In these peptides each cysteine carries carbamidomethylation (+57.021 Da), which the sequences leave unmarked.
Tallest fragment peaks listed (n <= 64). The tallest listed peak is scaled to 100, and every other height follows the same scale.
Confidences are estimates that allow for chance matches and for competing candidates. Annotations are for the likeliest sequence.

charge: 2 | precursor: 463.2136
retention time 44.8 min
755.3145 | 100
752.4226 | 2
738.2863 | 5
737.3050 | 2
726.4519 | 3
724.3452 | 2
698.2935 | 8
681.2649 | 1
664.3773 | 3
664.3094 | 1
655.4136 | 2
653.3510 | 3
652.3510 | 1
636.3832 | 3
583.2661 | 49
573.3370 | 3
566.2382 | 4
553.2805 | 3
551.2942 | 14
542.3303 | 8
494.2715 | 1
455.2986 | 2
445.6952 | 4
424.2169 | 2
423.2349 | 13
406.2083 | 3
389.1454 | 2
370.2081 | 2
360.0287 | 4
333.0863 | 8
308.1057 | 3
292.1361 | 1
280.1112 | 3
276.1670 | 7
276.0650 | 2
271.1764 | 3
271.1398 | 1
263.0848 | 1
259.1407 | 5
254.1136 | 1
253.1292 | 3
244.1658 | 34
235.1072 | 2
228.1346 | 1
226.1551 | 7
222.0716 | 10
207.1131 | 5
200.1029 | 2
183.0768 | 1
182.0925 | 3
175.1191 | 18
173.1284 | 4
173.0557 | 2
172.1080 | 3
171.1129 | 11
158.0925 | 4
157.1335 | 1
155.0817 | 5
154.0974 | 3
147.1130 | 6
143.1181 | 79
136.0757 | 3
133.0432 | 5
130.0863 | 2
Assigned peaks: y1 at 175.12 | y2 at 276.17 | y3 at 423.23 | y4 at 583.27 | y4++ at 292.14 | y5 at 698.29 | y6 at 755.31 | b2 at 171.11 | b3 at 228.13 | y1-NH3 at 158.09 | y2-NH3 at 259.14 | y3-NH3 at 406.21 | y4-NH3 at 566.24 | y5-NH3 at 681.26 | y6-H2O at 737.31 | y6-NH3 at 738.29 | a2 at 143.12 | internal GD at 173.06 | internal DC at 276.07 | internal CF-CO at 280.11 | internal CF at 308.11 | internal GDC at 333.09 | imm(C(cam)) at 133.04
Top hit: GIGDCFTR
Estimated confidence: 0.99
Mods: only the fixed ones
Monoisotopic mass: 924.4124 Da
Precursor error: +0.3 ppm
Bonds covered: 6 of 7
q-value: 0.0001
Source protein: ADP/ATP translocase (KK1_024748, A0A151SF18)
Residues: 112-119
Protein's organism: Cajanus cajan
Residues whose order the peaks leave open: G1-I2
Probable co-eluting peptide: QAALGAGIPK [z=2] - y1 at 147.11 | b2 at 200.10 | y2 at 244.17 | b3 at 271.14 | y6 at 542.33 | y7 at 655.41 | y8 at 726.45

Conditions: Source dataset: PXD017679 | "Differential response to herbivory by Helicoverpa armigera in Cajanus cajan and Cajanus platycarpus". The biological source of the sample is Cajanus cajan. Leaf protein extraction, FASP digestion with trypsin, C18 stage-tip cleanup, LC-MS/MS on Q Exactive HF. Sample conditions: material: leaf. Protein digestion was performed with trypsin. The peptides were measured on Q Exactive HF.